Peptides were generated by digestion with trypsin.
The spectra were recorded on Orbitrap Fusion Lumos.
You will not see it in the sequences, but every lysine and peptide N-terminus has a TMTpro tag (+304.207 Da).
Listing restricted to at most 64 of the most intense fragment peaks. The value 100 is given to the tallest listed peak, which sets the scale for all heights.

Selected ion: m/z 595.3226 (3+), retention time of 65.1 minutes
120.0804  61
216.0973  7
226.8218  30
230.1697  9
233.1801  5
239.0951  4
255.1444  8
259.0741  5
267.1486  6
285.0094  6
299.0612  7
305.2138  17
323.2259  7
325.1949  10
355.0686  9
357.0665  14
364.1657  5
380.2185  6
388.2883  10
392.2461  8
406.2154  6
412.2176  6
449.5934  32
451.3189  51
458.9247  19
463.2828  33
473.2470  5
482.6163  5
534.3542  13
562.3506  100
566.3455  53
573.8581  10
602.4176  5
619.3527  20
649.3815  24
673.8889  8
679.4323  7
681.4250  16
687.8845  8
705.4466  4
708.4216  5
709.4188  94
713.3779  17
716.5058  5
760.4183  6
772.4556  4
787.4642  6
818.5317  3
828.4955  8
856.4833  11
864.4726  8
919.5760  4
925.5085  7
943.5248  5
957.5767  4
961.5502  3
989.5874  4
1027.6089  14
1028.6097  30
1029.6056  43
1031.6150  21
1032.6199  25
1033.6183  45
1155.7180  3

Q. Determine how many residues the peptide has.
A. 10 amino acid residues.

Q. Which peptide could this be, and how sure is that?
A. SAVFFSQM[Oxidation]DK
Estimated confidence: 99%
Other candidates: none found

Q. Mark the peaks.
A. 120.0804 (Imm-F), 216.0973 (int SQ), 305.2138 (cleaved tag), 392.2461 (b(1)), 412.2176 (y(4)-H2O++), 451.3189 (y(1)), 463.2828 (b(2)), 534.3542 (a(3)), 562.3506 (b(3)), 566.3455 (y(2)), 649.3815 (y(3)-CH4SO), 681.4250 (a(4)), 709.4188 (b(4)), 713.3779 (y(3)), 828.4955 (a(5)), 856.4833 (b(5)), 864.4726 (y(5)-CH4SO), 925.5085 (b(6)-H2O), 943.5248 (b(6))
Likely also present: VLSTLTPR/2 at m/z 595.87, with 705.4466 (b(4)), 787.4642 (y(7)), 818.5317 (b(5)), 919.5760 (b(6))